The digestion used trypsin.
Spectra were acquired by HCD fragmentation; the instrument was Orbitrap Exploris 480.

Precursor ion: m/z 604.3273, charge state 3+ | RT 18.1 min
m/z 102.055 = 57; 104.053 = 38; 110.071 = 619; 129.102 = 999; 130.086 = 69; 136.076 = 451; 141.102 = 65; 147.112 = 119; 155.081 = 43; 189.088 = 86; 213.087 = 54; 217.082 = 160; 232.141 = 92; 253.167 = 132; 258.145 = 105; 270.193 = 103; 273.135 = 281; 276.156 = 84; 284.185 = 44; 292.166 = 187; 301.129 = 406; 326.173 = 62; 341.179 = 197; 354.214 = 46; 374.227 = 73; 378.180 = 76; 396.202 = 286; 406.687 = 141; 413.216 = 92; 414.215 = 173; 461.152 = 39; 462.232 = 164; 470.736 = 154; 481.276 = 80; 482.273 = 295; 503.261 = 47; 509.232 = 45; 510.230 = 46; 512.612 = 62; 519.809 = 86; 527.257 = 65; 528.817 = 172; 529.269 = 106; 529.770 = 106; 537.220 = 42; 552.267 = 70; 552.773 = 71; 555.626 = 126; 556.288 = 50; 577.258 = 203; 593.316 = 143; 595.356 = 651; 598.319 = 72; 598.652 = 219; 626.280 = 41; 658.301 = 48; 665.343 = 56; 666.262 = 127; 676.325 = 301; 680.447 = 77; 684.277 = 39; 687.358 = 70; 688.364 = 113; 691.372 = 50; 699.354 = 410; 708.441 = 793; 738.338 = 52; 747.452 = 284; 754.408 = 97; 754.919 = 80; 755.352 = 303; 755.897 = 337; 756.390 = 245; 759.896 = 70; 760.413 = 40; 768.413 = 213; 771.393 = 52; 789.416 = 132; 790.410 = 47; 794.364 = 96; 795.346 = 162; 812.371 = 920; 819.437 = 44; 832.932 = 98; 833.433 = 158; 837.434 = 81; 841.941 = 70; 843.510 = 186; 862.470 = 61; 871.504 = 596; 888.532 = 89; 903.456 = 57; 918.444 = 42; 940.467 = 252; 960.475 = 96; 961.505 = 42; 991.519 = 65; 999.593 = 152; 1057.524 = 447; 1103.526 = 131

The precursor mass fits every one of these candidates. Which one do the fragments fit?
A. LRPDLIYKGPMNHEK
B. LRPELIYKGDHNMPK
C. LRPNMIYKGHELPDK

A; LRPDLIYKGPMNHEK. Matched fragment ions of the b and y series: 23 for A, 4 for B and 4 for C.

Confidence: 0.99
Peaks accounted for: y1 147.112, y2 276.156, y3 413.216, y4 527.257, y5 658.301, y6 755.352, y6^2 378.180, y7 812.371, y7^2 406.687, y8 940.467, y8^2 470.736, y9 1103.526, y9^2 552.267, y13^2 771.393, b2 270.193, b4 482.273, b5 595.356, b6 708.441, b7 871.504, b8 999.593, b9^2 528.817, b13^2 768.413, b14^2 832.932, y1-H2O 129.102, y1-NH3 130.086, y2-H2O 258.145, y4-NH3 510.230, y7-H2O 794.364, y7-NH3 795.346, b2-NH3 253.167, b9-H2O^2 519.809, b12-NH3^2 691.372, b13-NH3^2 759.896, a6 680.447, a7 843.510, p-H2O^3 598.319, p-NH3^3 598.652, internal GP 155.081, internal PD 213.087, internal YK 292.166, internal PDL 326.173, immonium E 102.055, immonium M 104.053, immonium H 110.071, immonium Y 136.076, y9^2 13C 552.773, b14^2 13C 833.433
Probably mixed in: HYLPDKPGNIVDTEGR, 3+, precursor 604.31. Ions: y2 232.141, b2 301.129, b3 414.215, y4 462.232, y5 577.258, y6 676.325, y7 789.416, y8 903.456, y9 960.475, y10 1057.524